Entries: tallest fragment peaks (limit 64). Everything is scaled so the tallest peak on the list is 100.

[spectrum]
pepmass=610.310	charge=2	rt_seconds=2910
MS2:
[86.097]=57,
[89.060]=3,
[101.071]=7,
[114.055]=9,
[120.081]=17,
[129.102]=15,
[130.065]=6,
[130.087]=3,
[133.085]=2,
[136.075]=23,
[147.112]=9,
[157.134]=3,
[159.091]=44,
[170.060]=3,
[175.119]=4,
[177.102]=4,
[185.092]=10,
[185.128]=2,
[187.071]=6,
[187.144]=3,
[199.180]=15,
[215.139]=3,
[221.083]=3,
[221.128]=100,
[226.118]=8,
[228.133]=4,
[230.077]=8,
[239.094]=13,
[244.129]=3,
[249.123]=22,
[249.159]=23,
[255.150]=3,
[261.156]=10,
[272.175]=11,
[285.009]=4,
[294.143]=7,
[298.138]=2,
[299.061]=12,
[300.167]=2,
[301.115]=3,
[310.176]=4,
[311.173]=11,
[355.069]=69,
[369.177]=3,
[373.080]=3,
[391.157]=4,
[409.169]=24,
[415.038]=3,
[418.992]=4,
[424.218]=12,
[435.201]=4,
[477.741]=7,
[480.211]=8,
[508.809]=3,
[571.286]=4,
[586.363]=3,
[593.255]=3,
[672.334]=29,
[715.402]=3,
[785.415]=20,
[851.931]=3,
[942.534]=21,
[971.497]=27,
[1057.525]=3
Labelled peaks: 147.11 y_1 +K, 261.16 y_2 +N, 424.22 y_3 +Y, 571.29 y_4 +F, 672.33 y_5 +T, 785.42 y_6 +I, 971.50 y_7 +W, 249.12 b_2 +TF, 435.20 b_3 +W, 129.10 y_1-H2O, 130.09 y_1-NH3, 244.13 y_2-NH3, 477.74 y_7-NH3++, 221.13 a_2, 187.14 IT-CO internal, 215.14 IT internal, 86.10 immonium L/I, 120.08 immonium F, 136.08 immonium Y, 159.09 immonium W
Proposed sequence: TFWITFYNK
Estimated probability: 99%
Explained intensity: 54%
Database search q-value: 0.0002
Source protein: Farnesoic acid O-methyl transferase domain-containing protein (NEZAVI_LOCUS3659, A0A9P0H3M0)
Location: 127-135
Protein's organism: Nezara viridula
Neutral mass: 1218.605 Da

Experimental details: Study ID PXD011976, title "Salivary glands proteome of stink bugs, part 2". Source species: Nezara viridula. Sample details: material: salivary glands; sex and stage: mature female; extract: soluble protein extract, trypsin digest. The protease here was trypsin. The instrument used was Q Exactive Plus.